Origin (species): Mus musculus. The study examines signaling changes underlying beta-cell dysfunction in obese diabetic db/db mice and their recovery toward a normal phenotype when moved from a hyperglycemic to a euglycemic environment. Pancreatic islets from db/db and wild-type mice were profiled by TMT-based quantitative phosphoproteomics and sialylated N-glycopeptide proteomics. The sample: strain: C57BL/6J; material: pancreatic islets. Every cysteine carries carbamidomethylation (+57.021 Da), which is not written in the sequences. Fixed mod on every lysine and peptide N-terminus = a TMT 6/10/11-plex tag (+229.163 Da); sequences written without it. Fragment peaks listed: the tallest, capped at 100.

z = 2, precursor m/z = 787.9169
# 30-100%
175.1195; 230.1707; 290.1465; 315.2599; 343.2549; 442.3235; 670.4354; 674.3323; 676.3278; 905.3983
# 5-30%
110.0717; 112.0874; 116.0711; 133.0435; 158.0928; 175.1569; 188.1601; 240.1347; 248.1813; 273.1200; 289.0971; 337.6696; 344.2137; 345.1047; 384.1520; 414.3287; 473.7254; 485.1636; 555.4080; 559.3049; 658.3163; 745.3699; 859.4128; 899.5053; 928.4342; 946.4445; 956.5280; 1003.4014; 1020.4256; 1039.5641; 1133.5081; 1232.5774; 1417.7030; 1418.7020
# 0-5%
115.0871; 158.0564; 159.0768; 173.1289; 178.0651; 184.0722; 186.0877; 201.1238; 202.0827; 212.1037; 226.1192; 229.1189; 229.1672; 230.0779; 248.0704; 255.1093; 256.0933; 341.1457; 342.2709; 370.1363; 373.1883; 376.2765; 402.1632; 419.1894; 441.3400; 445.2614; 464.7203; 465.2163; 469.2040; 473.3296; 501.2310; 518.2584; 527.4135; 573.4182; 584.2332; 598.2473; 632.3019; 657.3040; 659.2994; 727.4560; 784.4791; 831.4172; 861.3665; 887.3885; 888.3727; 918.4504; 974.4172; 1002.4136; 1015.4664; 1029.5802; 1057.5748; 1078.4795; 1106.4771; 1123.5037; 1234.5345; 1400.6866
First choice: LVIN(+0.98)GGN(+0.98)GTVEDR
Probability: 99%
Other possibilities: -
Mods: deamidation on N4 and deamidation on N7
Formula: C63[13C]4H112N17[15N]O25
Precursor error: +2.7 ppm
Intensity explained: 68%
Backbone bonds with an ion: 12 of 12
Source protein: CD44 antigen (Cd44, P15379)
Organism: Mus musculus
Neutral mass: 1573.819 Da
Order taken from the database: none
Ions assigned: 230.17 is cleaved tag, 343.25 is b1, 905.40 is y9, 676.33 is y6, 175.12 is y1, 442.32 is b2, 315.26 is a1, 290.15 is y2, 670.44 is b4, 1020.43 is y10, 555.41 is b3, 414.33 is a2, 273.12 is y2-NH3, 158.09 is y1-NH3, 899.51 is b7, 1133.51 is y11, 1003.40 is y10-NH3, 956.53 is b8, 658.32 is y6-H2O, 345.10 is internal N(+0.98)GGN(+0.98), 1232.58 is y12, 112.09 is Imm-R-NH3, 1039.56 is b9-H2O, 887.39 is y9-H2O, 1057.57 is b9, 527.41 is a3, 419.19 is y3, 201.12 is internal TV, 1002.41 is y10-H2O, 229.12 is internal IN(+0.98), 402.16 is y3-NH3, 501.23 is y4-NH3, 230.08 is internal N(+0.98)GG, 888.37 is y9-NH3, 159.08 is internal GT, 784.48 is b6, 1029.58 is a9, 727.46 is b5, 518.26 is y4, 659.30 is y6-NH3, 173.13 is internal TV-CO